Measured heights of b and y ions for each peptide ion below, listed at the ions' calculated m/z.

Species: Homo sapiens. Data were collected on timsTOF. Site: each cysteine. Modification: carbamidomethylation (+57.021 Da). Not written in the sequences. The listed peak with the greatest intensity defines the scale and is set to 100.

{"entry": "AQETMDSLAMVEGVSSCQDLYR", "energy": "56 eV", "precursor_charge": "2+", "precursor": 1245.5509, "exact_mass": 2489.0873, "peakList": [[329.146,59,"b3"],[338.182,84,"y2"],[430.193,66,"b4"],[676.261,80,"b6"],[763.293,55,"b7"],[876.377,100,"b8"],[941.415,93,"y7"],[947.414,54,"b9"],[1028.447,94,"y8"],[1078.454,73,"b10"],[1177.523,46,"b11"],[1184.536,14,"y10"],[1306.565,36,"b12"],[1313.579,12,"y11"],[1462.655,48,"b14"],[1543.688,57,"y13"],[1614.725,69,"y14"]]}

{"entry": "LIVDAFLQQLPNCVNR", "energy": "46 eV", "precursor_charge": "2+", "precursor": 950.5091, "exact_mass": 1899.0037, "peakList": [[227.175,65,"b2"],[289.162,38,"y2"],[326.244,52,"b3"],[388.230,12,"y3"],[512.308,48,"b5"],[548.261,32,"y4"],[659.376,72,"b6"],[662.304,30,"y5"],[759.357,100,"y6"],[772.460,36,"b7"],[872.441,27,"y7"],[900.519,24,"b8"],[1000.499,31,"y8"],[1028.578,28,"b9"],[1128.558,38,"y9"],[1141.662,25,"b10"],[1241.642,18,"y10"],[1459.747,19,"y12"]]}

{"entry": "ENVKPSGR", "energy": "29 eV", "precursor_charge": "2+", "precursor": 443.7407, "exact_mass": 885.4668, "peakList": [[244.093,55,"b2"],[416.225,55,"y4"],[471.256,25,"b4"],[544.320,50,"y5"],[643.389,100,"y6"],[757.432,31,"y7"]]}

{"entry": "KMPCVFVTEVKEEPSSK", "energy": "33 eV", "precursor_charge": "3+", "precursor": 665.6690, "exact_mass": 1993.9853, "peakList": [[418.230,50,"y4"],[452.243,62,"y8(2+)"],[676.315,23,"y6"],[690.356,100,"y12(2+)"],[739.891,41,"y13(2+)"],[763.363,34,"b6"],[804.410,59,"y7"],[819.906,43,"y14(2+)"],[862.431,68,"b7"],[868.432,78,"y15(2+)"],[881.431,48,"b15(2+)"],[903.478,73,"y8"],[933.952,41,"y16(2+)"],[1092.522,34,"b9"],[1133.568,37,"y10"]]}

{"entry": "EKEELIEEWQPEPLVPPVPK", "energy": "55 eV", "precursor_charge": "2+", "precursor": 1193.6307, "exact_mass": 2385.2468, "peakList": [[516.230,46,"b4"],[537.340,100,"y5"],[629.314,20,"b5"],[742.398,37,"b6"],[846.545,44,"y8"],[871.441,22,"b7"],[1000.483,34,"b8"],[1072.640,19,"y10"],[1186.563,42,"b9"],[1200.699,6,"y11"],[1314.621,16,"b10"]]}